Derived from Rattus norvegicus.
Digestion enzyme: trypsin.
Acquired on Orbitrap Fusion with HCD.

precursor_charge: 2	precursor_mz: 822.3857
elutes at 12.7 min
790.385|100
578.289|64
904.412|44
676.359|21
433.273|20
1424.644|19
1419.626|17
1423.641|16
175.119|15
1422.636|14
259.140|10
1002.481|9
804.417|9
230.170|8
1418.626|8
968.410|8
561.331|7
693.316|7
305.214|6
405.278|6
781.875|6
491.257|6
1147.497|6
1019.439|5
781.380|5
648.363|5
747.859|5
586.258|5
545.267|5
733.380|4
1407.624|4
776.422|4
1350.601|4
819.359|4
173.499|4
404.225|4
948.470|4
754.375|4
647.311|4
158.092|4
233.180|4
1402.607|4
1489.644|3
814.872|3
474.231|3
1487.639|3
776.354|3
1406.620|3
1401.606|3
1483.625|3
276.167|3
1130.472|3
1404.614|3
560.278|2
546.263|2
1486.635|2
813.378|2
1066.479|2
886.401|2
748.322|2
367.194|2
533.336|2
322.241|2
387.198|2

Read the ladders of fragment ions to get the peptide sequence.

The precursor sits at m/z 822.3857 with charge 2+, so the neutral mass is 1642.757 Da.

y series, C-terminal end first, starting from the mass of water plus a proton (19.018):
y1 175.119: +156.101 = R
y2 276.167: +101.048 = T
y3 404.225: +128.058 = Q
y4 491.257: +87.032 = S
y5 578.289: +87.032 = S
y6 693.316: +115.027 = D
y? 968.410: +275.094 = a gap (could be M(+15.99) + Q, in either order)
The last y ion falls 675.35 short of MH+, which corresponds to a gap of unknown composition

Reading the b ions from the N-terminus, with a proton (1.007) as the start:
b1 433.273: +432.266 = Q with the terminal +304.21
b2 561.331: +128.058 = Q
b3 676.359: +115.028 = D
b4 733.380: +57.021 = G
b5 804.417: +71.037 = A
b7 1066.479: +262.062 = a gap (could be D + M(+15.99), or M + M, in either order)

The complement of y 693.316 lies 147.04 from b 804.417: M(+15.99)

We match the spectrum to (tmtpro)-QQDGAM(ox)DSSQTR, calculated mass 1642.754 Da.

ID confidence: confident
Annotation: 175.119 y1, 276.167 y2, 404.225 y3, 491.257 y4, 578.289 y5, 693.316 y6, 968.410 y9, 433.273 b1, 561.331 b2, 676.359 b3, 733.380 b4, 804.417 b5, 1066.479 b7, 158.092 y1-NH3, 259.140 y2-NH3, 387.198 y3-NH3, 474.231 y4-NH3, 560.278 y5-H2O, 776.354 y7-CH4SO, 904.412 y9-CH4SO, 1019.439 y10-CH4SO, 1147.497 y11-CH4SO, 1002.481 b7-CH4SO, 1350.601 b10-H2O, 405.278 a1, 533.336 a2, 648.363 a3, 776.422 a5, 790.385 p-CH4SO^2, 813.378 p-H2O^2, 305.214 cleaved tag